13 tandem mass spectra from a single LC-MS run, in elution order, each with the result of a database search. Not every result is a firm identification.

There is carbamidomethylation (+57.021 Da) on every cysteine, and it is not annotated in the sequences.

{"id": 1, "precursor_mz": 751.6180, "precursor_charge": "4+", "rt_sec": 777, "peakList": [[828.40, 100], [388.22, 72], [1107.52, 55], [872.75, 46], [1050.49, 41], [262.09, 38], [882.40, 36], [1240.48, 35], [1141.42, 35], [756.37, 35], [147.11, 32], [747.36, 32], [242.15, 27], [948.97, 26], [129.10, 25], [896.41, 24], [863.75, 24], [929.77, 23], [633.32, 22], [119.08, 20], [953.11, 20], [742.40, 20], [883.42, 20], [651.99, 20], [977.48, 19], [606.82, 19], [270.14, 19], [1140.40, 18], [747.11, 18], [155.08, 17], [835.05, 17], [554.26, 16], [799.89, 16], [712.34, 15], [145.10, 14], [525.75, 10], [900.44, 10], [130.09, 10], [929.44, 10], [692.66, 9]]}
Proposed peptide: GPAGERGSP[Oxidation]GPAGP[Oxidation]KGSP[Oxidation]GEAGRP[Oxidation]GEAGLP[Oxidation]GAK, 0.40
Ion assignments:
mz,ion
147.11,y(1)
388.22,y(4)
606.82,y(13)^2
756.37,y(16)^2
799.89,y(17)^2
828.40,y(18)^2
948.97,y(20)^2
977.48,y(21)^2
651.99,y(21)^3
155.08,b(2)
712.34,b(8)
882.40,b(10)
1050.49,b(12)
525.75,b(12)^2
1107.52,b(13)
554.26,b(13)^2
896.41,b(20)^2
692.66,b(23)^3
835.05,b(28)^3
872.75,b(29)^3
929.44,b(31)^3
953.11,b(32)^3
129.10,y(1)-H2O
130.09,y(1)-NH3
747.11,precursor-H2O^4
747.36,precursor-NH3^4
242.15,P[Oxidation]K internal
929.77,b(31)^3 M+1

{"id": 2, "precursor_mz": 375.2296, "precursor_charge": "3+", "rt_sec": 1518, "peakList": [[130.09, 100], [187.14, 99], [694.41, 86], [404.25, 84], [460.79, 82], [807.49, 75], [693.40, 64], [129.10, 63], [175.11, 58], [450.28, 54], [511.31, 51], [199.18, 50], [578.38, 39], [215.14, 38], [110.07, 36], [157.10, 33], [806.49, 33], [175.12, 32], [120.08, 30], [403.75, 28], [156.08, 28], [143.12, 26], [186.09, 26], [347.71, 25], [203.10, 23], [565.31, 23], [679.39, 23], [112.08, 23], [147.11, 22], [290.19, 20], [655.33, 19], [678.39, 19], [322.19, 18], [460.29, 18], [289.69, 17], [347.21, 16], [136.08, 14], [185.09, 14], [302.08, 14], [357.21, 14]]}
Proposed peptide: TTLLDKFRK as its M+2 isotope, 0.99
Chemical formula: C51H88N14O14
Organism: Homo sapiens
Ion assignments:
mz,ion
147.11,y(1)
450.28,y(3)
578.38,y(4)
289.69,y(4)^2
693.40,y(5)
347.21,y(5)^2
806.49,y(6)
403.75,y(6)^2
460.29,y(7)^2
203.10,b(2)
129.10,y(1)-H2O
130.09,y(1)-NH3
185.09,b(2)-H2O
175.11,a(2)
357.21,LDK internal
120.08,F immonium
290.19,y(4)^2 M+1
347.71,y(5)^2 M+1
404.25,y(6)^2 M+1
460.79,y(7)^2 M+1
694.41,y(5) M+1
807.49,y(6) M+1

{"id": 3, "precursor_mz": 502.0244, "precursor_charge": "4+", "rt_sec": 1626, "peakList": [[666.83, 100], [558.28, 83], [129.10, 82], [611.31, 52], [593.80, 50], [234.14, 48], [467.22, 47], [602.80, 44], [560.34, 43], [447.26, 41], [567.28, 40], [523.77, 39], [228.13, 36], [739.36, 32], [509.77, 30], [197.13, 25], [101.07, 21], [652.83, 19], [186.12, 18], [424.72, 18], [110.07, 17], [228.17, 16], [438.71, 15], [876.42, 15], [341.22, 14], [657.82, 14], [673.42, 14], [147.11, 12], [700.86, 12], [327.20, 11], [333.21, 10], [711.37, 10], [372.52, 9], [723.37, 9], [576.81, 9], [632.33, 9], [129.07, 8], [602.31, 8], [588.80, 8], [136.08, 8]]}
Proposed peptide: LRNW[Dioxidation]HHGLSAQILNVKS, 0.85
Chemical formula: C88H141N29O25
Organism: Homo sapiens
Ion assignments:
mz,ion
234.14,y(2)
333.21,y(3)
447.26,y(4)
560.34,y(5)
673.42,y(6)
602.31,b(4)
739.36,b(5)
876.42,b(6)
438.71,b(6)^2
467.22,b(7)^2
523.77,b(8)^2
567.28,b(9)^2
602.80,b(10)^2
666.83,b(11)^2
723.37,b(12)^2
558.28,b(9)-H2O^2
593.80,b(10)-H2O^2
657.82,b(11)-H2O^2
711.37,a(5)
228.13,LN internal
228.17,VK internal
327.20,LNV internal
341.22,ILN internal
101.07,Q immonium
110.07,H immonium

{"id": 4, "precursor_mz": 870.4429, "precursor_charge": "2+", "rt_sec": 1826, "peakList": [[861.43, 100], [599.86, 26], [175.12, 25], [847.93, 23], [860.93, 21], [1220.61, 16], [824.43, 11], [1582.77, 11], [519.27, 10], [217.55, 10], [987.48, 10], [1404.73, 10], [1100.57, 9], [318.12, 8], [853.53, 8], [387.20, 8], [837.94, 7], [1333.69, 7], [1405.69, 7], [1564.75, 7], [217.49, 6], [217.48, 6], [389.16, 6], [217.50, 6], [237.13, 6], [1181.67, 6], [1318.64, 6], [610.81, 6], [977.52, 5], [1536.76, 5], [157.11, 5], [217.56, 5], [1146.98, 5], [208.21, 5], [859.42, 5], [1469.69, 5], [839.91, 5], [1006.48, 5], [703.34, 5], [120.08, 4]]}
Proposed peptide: RLSTQ[Deamidated]FTAANELACR as its M+1 isotope, 0.40 / RLSTQFTAAN[Deamidated]ELACR as its M+1 isotope, 0.20 / RLSTQFTAANELACR as its M+2 isotope, 0.20
A deamidated peptide is hard to tell from a heavier isotope of the unmodified one.
Organism: Homo sapiens
Ion assignments for the leading candidate:
mz,ion
175.12,y(1)
519.27,y(4)
1469.69,y(13)
1582.77,y(14)
977.52,b(9)
1220.61,b(11)
610.81,b(11)^2
1333.69,b(12)
1404.73,b(13)
1564.75,b(14)
318.12,y(2)-NH3
389.16,y(3)-NH3
987.48,y(9)-H2O
1536.76,a(14)
860.93,precursor-H2O^2
861.43,precursor-NH3^2
120.08,F immonium

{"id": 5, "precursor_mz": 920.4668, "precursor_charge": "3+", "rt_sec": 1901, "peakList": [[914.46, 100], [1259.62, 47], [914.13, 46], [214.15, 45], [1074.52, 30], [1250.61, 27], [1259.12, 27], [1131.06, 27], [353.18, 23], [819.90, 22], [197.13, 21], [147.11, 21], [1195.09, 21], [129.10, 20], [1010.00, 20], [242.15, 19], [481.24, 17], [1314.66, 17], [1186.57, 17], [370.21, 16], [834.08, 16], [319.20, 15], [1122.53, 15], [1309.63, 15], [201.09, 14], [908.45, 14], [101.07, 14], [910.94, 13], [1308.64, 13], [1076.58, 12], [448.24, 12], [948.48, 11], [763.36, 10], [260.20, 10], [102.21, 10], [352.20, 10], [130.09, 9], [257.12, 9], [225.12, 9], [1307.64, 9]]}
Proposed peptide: QIQQLESNNRDLQDKNCLLETAK as its M+1 isotope, 0.90
Chemical formula: C113H192N36O42S
Organism: Homo sapiens
Ion assignments:
mz,ion
147.11,y(1)
319.20,y(3)
448.24,y(4)
948.48,y(8)
1076.58,y(9)
1010.00,y(17)^2
1074.52,y(18)^2
1131.06,y(19)^2
1195.09,y(20)^2
1259.12,y(21)^2
242.15,b(2)
370.21,b(3)
129.10,y(1)-H2O
130.09,y(1)-NH3
1186.57,y(20)-NH3^2
1250.61,y(21)-NH3^2
225.12,b(2)-NH3
352.20,b(3)-H2O
353.18,b(3)-NH3
481.24,b(4)-NH3
1308.64,b(11)-H2O
101.07,a(1)
214.15,a(2)
914.13,precursor-H2O^3
914.46,precursor-NH3^3
257.12,QQ internal
1259.62,y(21)^2 M+1
1309.63,b(11)-H2O M+1

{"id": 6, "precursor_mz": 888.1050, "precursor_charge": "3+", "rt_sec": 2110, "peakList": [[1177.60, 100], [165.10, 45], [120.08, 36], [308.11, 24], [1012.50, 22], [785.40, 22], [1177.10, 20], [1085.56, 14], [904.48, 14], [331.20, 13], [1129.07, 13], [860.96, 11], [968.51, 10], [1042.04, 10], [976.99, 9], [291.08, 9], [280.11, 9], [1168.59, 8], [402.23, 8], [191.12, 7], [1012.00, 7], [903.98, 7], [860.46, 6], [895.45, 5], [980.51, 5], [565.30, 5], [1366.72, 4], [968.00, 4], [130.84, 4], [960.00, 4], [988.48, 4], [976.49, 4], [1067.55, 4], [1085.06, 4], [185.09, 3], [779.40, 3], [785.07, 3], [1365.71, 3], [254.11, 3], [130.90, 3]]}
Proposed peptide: FCPSSFQSPTRPPLASPTHYAPSK as its M+2 isotope, 0.90
Chemical formula: C120H178N32O35S
Organism: Homo sapiens
Ion assignments:
mz,ion
331.20,y(3)
402.23,y(4)
565.30,y(5)
1365.71,y(13)
860.46,y(16)^2
903.98,y(17)^2
968.00,y(18)^2
1085.06,y(20)^2
1177.10,y(22)^2
785.07,y(22)^3
308.11,b(2)
1168.59,y(22)-NH3^2
280.11,a(2)
120.08,F immonium
785.40,y(22)^3 M+1
860.96,y(16)^2 M+1
904.48,y(17)^2 M+1
968.51,y(18)^2 M+1
1085.56,y(20)^2 M+1
1177.60,y(22)^2 M+1
1366.72,y(13) M+1

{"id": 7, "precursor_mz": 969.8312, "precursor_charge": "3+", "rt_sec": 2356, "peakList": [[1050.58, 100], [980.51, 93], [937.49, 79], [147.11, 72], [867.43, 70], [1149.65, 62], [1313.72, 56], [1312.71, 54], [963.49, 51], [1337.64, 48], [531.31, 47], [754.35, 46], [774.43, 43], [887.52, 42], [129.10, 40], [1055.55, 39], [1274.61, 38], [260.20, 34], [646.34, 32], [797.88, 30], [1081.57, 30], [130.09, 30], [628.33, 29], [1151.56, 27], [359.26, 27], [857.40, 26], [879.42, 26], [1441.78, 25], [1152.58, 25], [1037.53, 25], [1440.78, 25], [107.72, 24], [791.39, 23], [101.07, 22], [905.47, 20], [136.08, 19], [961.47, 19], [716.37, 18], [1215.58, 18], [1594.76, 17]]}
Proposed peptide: NPQREEIIGNGEQQYVYLKDGDVIK as its M+2 isotope, 0.95
Chemical formula: C127H201N35O43
Organism: Homo sapiens
Ion assignments:
mz,ion
147.11,y(1)
260.20,y(2)
359.26,y(3)
531.31,y(5)
646.34,y(6)
774.43,y(7)
887.52,y(8)
1050.58,y(9)
1149.65,y(10)
1312.71,y(11)
1440.78,y(12)
963.49,y(17)^2
754.35,b(6)
867.43,b(7)
980.51,b(8)
1037.53,b(9)
1337.64,b(12)
129.10,y(1)-H2O
130.09,y(1)-NH3
628.33,y(6)-H2O
101.07,Q immonium
136.08,Y immonium
1313.72,y(11) M+1
1441.78,y(12) M+1

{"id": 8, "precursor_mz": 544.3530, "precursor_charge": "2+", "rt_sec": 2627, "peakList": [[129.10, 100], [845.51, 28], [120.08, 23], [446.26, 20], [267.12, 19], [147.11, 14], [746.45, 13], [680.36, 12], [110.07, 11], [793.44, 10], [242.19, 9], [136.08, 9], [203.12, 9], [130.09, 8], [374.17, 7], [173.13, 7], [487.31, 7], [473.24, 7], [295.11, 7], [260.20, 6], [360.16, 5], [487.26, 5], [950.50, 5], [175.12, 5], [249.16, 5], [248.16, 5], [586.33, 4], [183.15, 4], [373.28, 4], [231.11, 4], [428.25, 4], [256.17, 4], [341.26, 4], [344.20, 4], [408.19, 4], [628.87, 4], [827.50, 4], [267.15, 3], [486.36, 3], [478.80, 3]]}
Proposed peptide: IKVMELLLK as its M+1 isotope, 0.99
Chemical formula: C51H95N11O12S
Organism: Homo sapiens
Ion assignments:
mz,ion
147.11,y(1)
260.20,y(2)
373.28,y(3)
486.36,y(4)
746.45,y(6)
845.51,y(7)
487.31,y(8)^2
242.19,b(2)
341.26,b(3)
827.50,b(7)
129.10,y(1)-H2O
130.09,y(1)-NH3
478.80,y(8)-NH3^2
360.16,VME internal
374.17,MEL internal
473.24,VMEL internal
487.26,MELL internal

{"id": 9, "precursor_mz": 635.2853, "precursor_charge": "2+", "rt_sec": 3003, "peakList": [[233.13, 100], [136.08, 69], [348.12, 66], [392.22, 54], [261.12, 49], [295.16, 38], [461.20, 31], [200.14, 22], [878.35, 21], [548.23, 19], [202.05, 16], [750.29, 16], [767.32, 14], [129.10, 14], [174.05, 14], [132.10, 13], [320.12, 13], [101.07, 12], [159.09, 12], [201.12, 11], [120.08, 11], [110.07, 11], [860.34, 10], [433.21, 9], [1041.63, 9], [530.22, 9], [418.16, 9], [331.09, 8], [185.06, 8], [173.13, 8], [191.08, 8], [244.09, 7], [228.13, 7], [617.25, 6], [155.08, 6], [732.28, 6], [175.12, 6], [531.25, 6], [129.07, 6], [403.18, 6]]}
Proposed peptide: W[Dioxidation]ELSSDQPYL, 0.90
Chemical formula: C57H80N12O21
Organism: Homo sapiens
Ion assignments:
mz,ion
132.10,y(1)
295.16,y(2)
392.22,y(3)
348.12,b(2)
461.20,b(3)
548.23,b(4)
750.29,b(6)
878.35,b(7)
530.22,b(4)-H2O
617.25,b(5)-H2O
732.28,b(6)-H2O
860.34,b(7)-H2O
191.08,a(1)
320.12,a(2)
433.21,a(3)
173.13,LS-CO internal
201.12,LS internal
233.13,PY-CO internal
244.09,DQ internal
261.12,PY internal
403.18,LSSD internal
418.16,SSDQ internal
101.07,Q immonium
136.08,Y immonium
159.09,W immonium

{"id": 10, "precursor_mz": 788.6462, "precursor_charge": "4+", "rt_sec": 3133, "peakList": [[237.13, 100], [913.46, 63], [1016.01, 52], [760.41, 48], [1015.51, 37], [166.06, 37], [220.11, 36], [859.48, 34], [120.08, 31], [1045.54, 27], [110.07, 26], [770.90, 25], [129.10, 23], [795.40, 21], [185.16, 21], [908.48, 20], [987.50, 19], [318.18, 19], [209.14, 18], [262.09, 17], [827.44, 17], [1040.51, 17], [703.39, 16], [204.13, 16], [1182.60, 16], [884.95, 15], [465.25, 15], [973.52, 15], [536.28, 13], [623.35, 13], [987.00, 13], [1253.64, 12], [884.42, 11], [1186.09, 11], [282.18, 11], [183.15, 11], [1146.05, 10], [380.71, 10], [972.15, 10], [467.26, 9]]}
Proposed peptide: VHPLAGQGVNM[Oxidation]GFGDISSLAHHLSTAAFNGK as its M+2 isotope, 0.99
Chemical formula: C138H213N41O42S
Organism: Homo sapiens
Ion assignments:
mz,ion
204.13,y(2)
318.18,y(3)
465.25,y(4)
536.28,y(5)
795.40,y(8)
908.48,y(9)
1045.54,y(10)
1182.60,y(11)
1253.64,y(12)
770.90,y(15)^2
827.44,y(16)^2
884.95,y(17)^2
913.46,y(18)^2
987.00,y(19)^2
1015.51,y(20)^2
1146.05,y(22)^2
237.13,b(2)
703.39,b(7)
760.41,b(8)
380.71,b(8)^2
859.48,b(9)
973.52,b(10)
129.10,y(1)-H2O
209.14,a(2)
262.09,NM[Oxidation] internal
282.18,PLA internal
467.26,PLAGQ internal
110.07,H immonium
120.08,F immonium
987.50,y(19)^2 M+1
1016.01,y(20)^2 M+1

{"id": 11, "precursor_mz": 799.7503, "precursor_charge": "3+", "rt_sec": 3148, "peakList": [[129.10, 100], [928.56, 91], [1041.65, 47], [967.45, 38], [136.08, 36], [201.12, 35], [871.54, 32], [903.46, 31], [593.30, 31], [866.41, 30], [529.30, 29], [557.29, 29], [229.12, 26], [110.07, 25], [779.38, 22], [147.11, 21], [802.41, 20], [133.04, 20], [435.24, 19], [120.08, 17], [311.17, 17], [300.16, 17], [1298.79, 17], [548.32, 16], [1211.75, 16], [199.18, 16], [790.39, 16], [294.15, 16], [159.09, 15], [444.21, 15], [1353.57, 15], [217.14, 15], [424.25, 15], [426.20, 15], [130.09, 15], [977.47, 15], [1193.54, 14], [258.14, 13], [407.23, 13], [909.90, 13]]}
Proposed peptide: LLKPGGVLTYCNLTSWGELM[Oxidation]K as its M+1 isotope, 0.90
Chemical formula: C108H174N26O31S2
Organism: Homo sapiens
Ion assignments:
mz,ion
147.11,y(1)
294.15,y(2)
407.23,y(3)
593.30,y(5)
779.38,y(6)
866.41,y(7)
967.45,y(8)
129.10,y(1)-H2O
130.09,y(1)-NH3
529.30,y(5)-CH4SO
802.41,y(7)-CH4SO
903.46,y(8)-CH4SO
199.18,a(2)
300.16,GEL internal
311.17,PGGV internal
424.25,PGGVL internal
133.04,C(cam) immonium
136.08,Y immonium
159.09,W immonium

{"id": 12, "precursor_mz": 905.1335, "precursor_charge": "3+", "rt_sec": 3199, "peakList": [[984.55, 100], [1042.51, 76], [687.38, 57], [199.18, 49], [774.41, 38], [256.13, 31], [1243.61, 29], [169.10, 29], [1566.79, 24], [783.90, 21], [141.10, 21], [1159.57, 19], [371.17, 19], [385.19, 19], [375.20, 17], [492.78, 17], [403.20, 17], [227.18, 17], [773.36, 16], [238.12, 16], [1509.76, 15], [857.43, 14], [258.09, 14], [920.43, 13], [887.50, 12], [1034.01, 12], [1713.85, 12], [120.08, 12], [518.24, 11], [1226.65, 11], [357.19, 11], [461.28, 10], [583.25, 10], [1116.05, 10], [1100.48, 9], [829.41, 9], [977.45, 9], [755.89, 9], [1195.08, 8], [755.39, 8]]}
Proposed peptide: LLPASFPCIFGPGENQPLSPEASRK as its M+1 isotope, 0.99
Chemical formula: C122H190N32O36S
Organism: Homo sapiens
Ion assignments:
mz,ion
461.28,y(4)
687.38,y(6)
774.41,y(7)
887.50,y(8)
984.55,y(9)
492.78,y(9)^2
1226.65,y(11)
1509.76,y(14)
755.39,y(14)^2
1566.79,y(15)
783.90,y(15)^2
1713.85,y(16)
857.43,y(16)^2
1042.51,y(19)^2
1116.05,y(20)^2
1159.57,y(21)^2
1195.08,y(22)^2
1243.61,y(23)^2
829.41,y(23)^3
227.18,b(2)
1034.01,y(19)-NH3^2
199.18,a(2)
141.10,PA-CO internal
169.10,PA internal
238.12,PAS-H2O internal
256.13,PAS internal
258.09,PC internal
371.17,PCI internal
403.20,PASF internal
518.24,FPCI internal
120.08,F immonium

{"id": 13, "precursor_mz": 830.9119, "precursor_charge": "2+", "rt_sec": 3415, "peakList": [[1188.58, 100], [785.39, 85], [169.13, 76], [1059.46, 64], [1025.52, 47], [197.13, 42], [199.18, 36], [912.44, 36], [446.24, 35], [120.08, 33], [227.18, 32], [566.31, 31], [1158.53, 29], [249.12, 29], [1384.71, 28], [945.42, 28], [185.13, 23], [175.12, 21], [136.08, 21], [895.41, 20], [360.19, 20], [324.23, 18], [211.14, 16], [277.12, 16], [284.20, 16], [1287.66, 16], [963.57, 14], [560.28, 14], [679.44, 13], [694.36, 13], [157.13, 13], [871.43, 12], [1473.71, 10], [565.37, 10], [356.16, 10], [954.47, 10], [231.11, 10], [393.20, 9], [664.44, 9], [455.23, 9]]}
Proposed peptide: EFPVYLW[Dioxidation]QPFFR, 0.90
Chemical formula: C84H109N17O19
Organism: Homo sapiens
Ion assignments:
mz,ion
175.12,y(1)
566.31,y(4)
694.36,y(5)
912.44,y(6)
1025.52,y(7)
1188.58,y(8)
1287.66,y(9)
1384.71,y(10)
277.12,b(2)
895.41,y(6)-NH3
356.16,b(3)-H2O
455.23,b(4)-H2O
249.12,a(2)
169.13,PV-CO internal
197.13,PV internal
360.19,PVY internal
120.08,F immonium
136.08,Y immonium

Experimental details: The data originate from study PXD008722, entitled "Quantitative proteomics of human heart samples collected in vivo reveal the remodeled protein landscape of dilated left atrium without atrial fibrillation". The origin of the sample is Homo sapiens. Proteins were proteolysed with trypsin. Fragment spectra were generated by HCD and measured on Q Exactive.